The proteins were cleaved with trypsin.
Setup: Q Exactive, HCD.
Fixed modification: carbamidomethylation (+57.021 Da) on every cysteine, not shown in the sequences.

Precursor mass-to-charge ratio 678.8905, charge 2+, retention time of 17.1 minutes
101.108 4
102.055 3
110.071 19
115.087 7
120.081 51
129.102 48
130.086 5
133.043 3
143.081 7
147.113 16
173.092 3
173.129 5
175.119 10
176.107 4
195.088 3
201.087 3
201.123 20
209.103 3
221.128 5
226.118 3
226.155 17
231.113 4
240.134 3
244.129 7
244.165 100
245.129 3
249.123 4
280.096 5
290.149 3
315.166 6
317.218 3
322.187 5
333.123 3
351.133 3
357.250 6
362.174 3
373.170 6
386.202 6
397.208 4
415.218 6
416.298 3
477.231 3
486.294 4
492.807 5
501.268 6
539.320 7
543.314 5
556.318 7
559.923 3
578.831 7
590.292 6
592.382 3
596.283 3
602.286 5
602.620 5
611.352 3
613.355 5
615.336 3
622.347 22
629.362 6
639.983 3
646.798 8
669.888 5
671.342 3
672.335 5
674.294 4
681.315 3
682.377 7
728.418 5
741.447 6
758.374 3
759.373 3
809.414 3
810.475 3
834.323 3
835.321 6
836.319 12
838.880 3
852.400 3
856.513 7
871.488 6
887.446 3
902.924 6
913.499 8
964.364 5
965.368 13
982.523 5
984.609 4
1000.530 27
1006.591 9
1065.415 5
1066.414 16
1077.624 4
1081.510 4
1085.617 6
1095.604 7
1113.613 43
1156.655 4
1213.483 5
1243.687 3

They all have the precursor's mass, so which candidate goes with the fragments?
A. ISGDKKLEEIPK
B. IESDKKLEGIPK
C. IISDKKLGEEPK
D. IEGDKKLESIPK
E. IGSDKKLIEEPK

A, i.e. ISGDKKLEEIPK. Counting the matched b and y ions gives 20 for A, 8 for B, 5 for C, 8 for D and 13 for E.

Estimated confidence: 99%
Identified fragments: 101.108 [imm K] | 102.055 [imm E] | 129.102 [y(1)-H2O] | 130.086 [y(1)-NH3] | 147.113 [y(1)] | 173.129 [a(2)] | 201.123 [b(2)] | 226.155 [y(2)-H2O] | 240.134 [b(3)-H2O] | 244.129 [internal DK] | 244.165 [y(2)] | 357.250 [y(3)] | 373.170 [b(4)] | 486.294 [y(4)] | 492.807 [y(8)++] | 501.268 [b(5)] | 578.831 [y(10)++] | 611.352 [b(6)-H2O] | 615.336 [y(5)] | 622.347 [y(11)++] | 629.362 [b(6)] | 669.888 [p-H2O++] | 728.418 [y(6)] | 856.513 [y(7)] | 871.488 [b(8)] | 982.523 [b(9)-H2O] | 984.609 [y(8)] | 1000.530 [b(9)] | 1085.617 [a(10)] | 1095.604 [b(10)-H2O] | 1113.613 [b(10)] | 1156.655 [y(10)] | 1243.687 [y(11)]